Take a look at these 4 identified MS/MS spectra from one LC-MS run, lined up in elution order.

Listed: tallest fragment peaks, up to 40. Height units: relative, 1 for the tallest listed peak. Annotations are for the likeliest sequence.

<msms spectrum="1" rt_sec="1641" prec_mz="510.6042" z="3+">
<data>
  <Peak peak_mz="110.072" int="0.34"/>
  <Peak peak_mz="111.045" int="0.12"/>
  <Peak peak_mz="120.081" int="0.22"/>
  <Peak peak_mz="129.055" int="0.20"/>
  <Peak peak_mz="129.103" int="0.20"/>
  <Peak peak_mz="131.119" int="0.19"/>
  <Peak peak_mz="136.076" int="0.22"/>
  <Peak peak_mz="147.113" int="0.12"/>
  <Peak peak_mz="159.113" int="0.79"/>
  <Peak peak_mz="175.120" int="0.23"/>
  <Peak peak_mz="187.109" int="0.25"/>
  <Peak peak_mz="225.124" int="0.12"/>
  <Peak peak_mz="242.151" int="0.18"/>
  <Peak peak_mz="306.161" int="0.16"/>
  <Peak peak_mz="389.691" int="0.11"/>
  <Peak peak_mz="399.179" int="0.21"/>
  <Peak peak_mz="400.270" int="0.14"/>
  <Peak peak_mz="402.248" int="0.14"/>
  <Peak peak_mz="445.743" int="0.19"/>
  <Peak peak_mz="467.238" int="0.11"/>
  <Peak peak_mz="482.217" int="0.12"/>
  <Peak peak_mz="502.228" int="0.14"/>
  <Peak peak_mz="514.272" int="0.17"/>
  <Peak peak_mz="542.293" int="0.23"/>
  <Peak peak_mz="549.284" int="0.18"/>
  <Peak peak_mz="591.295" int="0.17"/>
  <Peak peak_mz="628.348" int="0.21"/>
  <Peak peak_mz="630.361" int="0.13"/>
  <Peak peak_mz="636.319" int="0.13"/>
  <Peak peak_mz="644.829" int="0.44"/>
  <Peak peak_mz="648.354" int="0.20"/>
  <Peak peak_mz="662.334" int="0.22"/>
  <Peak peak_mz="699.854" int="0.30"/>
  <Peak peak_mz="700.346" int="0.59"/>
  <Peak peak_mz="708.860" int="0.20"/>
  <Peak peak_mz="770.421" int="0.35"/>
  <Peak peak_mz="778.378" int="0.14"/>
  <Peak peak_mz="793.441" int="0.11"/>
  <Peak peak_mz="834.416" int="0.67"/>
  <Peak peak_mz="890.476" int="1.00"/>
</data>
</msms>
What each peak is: {"175.12": "y1", "400.27": "y3", "630.36": "y5", "890.48": "y7", "445.74": "y7++", "514.27": "y8++", "644.83": "y10++", "708.86": "y11++", "242.15": "b2", "636.32": "y10-NH3++", "699.85": "y11-H2O++", "700.35": "y11-NH3++", "225.12": "b2-NH3", "399.18": "internal FNH", "110.07": "immonium H", "120.08": "immonium F", "136.08": "immonium Y"}
Interpretation: IQFNHPYTEKPR
Conf.: 0.99
Modified residues: none; Intensity explained: 48%; Taxon: Homo sapiens; Measured neutral mass: 1528.791 Da

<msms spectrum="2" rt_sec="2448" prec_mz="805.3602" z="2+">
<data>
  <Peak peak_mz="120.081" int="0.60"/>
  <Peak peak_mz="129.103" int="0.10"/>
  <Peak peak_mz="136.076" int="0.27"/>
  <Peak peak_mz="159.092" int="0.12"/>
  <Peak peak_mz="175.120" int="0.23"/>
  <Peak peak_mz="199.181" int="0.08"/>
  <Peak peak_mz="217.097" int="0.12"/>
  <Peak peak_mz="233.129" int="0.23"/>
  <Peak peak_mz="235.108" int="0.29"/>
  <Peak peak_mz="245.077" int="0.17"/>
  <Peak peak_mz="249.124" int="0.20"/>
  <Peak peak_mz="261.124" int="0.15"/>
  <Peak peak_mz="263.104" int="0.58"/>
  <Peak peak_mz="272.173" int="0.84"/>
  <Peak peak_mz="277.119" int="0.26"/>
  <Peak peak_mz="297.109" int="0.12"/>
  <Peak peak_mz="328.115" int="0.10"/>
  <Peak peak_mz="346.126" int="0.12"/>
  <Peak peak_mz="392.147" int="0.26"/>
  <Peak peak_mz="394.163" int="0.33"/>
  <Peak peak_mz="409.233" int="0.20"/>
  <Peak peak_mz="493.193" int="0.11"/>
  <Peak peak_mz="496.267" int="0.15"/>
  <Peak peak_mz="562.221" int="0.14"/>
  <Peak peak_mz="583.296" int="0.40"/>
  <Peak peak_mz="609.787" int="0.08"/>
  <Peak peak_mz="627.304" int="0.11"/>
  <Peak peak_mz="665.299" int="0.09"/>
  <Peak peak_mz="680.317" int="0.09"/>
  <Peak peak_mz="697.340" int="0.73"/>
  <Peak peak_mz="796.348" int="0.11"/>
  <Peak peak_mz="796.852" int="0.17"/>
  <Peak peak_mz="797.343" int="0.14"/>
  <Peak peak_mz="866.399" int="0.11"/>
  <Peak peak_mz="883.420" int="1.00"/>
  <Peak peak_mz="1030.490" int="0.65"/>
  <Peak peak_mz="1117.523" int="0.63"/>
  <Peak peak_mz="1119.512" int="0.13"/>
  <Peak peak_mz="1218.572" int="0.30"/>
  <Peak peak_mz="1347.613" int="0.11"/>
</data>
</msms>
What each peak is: {"175.12": "y1", "272.17": "y2", "409.23": "y3", "496.27": "y4", "583.30": "y5", "697.34": "y6", "883.42": "y7", "1030.49": "y8", "1117.52": "y9", "1218.57": "y10", "609.79": "y10++", "1347.61": "y11", "263.10": "b2", "392.15": "b3", "493.19": "b4", "680.32": "y6-NH3", "866.40": "y7-NH3", "665.30": "y11-H2O++", "562.22": "b5-H2O", "235.11": "a2", "796.35": "precursor-H2O++", "796.85": "precursor-NH3++", "245.08": "internal DE", "328.12": "internal DET-H2O", "346.13": "internal DET", "120.08": "immonium F", "159.09": "immonium W"}
Interpretation: FDETSFWNSSHPR
Conf.: 0.99
Modified residues: none; Intensity explained: 79%; Taxon: Homo sapiens; Measured neutral mass: 1608.706 Da

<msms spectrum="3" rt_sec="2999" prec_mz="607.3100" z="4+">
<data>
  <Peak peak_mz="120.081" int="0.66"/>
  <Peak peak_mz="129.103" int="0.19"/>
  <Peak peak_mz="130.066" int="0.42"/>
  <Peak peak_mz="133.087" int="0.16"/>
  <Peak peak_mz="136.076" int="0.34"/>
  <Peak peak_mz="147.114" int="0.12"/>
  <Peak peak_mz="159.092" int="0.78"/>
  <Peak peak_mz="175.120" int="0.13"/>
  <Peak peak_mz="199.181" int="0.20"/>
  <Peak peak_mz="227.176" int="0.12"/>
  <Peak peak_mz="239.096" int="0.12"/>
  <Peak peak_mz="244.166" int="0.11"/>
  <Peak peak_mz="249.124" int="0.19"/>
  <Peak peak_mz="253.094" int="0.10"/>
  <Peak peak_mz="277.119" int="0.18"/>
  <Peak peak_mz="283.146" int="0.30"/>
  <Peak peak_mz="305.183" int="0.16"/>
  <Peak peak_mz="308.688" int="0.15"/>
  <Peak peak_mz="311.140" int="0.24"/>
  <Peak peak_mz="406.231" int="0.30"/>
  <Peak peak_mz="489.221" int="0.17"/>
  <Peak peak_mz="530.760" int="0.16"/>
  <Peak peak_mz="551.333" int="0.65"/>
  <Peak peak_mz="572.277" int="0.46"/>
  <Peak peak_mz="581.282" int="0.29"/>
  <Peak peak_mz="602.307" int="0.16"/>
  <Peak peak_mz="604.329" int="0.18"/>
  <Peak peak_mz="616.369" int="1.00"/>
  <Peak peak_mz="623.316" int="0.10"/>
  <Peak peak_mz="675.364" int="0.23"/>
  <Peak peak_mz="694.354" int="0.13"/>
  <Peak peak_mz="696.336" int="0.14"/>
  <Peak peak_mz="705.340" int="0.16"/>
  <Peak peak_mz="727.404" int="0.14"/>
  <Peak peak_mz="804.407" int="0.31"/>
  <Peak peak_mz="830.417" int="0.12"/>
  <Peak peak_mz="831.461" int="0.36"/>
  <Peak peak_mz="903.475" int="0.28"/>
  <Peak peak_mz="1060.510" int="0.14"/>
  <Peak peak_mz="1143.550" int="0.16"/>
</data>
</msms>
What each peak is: {"147.11": "y1", "305.18": "y3", "406.23": "y4", "616.37": "y6", "308.69": "y6++", "831.46": "y8", "253.09": "b2", "489.22": "b4", "602.31": "b5", "830.42": "b7", "1060.51": "b9", "530.76": "b9++", "581.28": "b10++", "705.34": "b12++", "129.10": "y1-H2O", "727.40": "y7-NH3", "1143.55": "b10-H2O", "572.28": "b10-H2O++", "696.34": "b12-H2O++", "199.18": "internal IL-CO", "227.18": "internal IL", "249.12": "internal TF", "120.08": "immonium F", "159.09": "immonium W"}
Interpretation: DHVHILDTETFTWSQPITTGK
Conf.: 0.99
Modified residues: none; Intensity explained: 62%; Taxon: Homo sapiens; Measured neutral mass: 2425.211 Da

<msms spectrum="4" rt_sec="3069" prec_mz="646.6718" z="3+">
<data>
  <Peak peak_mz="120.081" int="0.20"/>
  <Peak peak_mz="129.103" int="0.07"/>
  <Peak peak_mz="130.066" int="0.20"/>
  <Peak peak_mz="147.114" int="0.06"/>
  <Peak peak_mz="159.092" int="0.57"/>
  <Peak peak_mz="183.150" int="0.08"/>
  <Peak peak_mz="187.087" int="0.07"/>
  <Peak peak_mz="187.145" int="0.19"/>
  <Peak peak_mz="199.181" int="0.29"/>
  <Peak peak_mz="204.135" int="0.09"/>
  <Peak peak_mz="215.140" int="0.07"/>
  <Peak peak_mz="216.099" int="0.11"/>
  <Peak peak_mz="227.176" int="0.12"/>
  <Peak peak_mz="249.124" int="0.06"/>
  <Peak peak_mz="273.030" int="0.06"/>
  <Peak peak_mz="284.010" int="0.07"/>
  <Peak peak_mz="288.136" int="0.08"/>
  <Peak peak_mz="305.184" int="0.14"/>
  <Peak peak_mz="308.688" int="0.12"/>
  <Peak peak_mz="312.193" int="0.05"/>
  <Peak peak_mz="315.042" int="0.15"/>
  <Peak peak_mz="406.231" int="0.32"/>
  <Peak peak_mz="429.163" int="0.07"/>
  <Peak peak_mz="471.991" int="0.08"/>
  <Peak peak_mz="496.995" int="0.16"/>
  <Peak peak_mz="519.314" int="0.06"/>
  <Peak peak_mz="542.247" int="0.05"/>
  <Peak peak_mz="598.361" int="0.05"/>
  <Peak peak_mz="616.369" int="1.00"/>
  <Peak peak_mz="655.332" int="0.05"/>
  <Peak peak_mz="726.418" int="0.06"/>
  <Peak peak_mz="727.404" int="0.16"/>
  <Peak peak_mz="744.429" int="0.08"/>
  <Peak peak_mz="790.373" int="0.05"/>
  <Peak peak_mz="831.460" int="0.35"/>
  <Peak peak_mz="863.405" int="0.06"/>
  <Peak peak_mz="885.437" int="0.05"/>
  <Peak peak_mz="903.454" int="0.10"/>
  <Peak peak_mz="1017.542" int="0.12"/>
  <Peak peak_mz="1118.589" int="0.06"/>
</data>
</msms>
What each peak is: {"147.11": "y1", "204.14": "y2", "305.18": "y3", "406.23": "y4", "519.31": "y5", "616.37": "y6", "308.69": "y6++", "744.43": "y7", "831.46": "y8", "1017.54": "y9", "1118.59": "y10", "227.18": "b2", "129.10": "y1-H2O", "598.36": "y6-H2O", "726.42": "y7-H2O", "727.40": "y7-NH3", "655.33": "b6-H2O", "903.45": "b8-H2O", "199.18": "a2", "187.15": "internal IT-CO", "215.14": "internal IT", "216.10": "internal SQ", "249.12": "internal TF", "288.14": "internal TW", "312.19": "internal PIT", "120.08": "immonium F", "159.09": "immonium W"}
Interpretation: ILDTETFTWSQPITTGK
Conf.: 0.99
Modified residues: none; Intensity explained: 80%; Taxon: Homo sapiens; Measured neutral mass: 1936.994 Da

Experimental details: The biological material was derived from Homo sapiens. Fragmentation = HCD.